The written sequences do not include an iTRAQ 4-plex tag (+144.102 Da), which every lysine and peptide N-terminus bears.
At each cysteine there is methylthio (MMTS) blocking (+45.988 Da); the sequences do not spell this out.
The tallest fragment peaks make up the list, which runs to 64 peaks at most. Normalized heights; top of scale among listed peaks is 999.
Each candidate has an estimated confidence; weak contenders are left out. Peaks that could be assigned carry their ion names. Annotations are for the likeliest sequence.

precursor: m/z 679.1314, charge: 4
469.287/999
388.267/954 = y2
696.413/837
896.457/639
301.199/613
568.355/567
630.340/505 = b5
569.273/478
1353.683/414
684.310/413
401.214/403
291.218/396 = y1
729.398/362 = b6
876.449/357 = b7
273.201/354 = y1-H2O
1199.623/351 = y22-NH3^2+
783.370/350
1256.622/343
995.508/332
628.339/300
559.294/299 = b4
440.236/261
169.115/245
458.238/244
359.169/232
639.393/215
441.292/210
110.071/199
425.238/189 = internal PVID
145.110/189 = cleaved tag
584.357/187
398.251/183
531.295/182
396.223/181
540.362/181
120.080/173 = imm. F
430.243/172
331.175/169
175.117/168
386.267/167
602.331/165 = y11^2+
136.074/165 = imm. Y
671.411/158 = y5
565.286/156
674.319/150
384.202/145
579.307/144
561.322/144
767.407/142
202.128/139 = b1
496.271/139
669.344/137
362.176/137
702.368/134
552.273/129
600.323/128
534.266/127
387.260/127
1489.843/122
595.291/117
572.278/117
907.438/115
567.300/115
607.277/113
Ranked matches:
1. GPPYAVM[+15.9949]PVIDPIVAGTGFSPVPK | 90%
PTMs: oxidation on M7; Formula: C122[13C]6H201N27[15N]2O33S; Calculated mass: 2712.4804 Da; Error: +5.9 ppm; Bond coverage: 9 of 23; Observed mass: 2712.496 Da

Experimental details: In terms of species, the sample is from Acidithiobacillus ferrooxidans ATCC 53993. Experimental condition: strain: ATCC 53993; material: cells; itraq mix: control (114), adapted to 100 mM CdSO4 (115), 60 min shock in 75 mM CdSO4 (116). For digestion, trypsin was used. The mass spectrometer was TripleTOF 5600.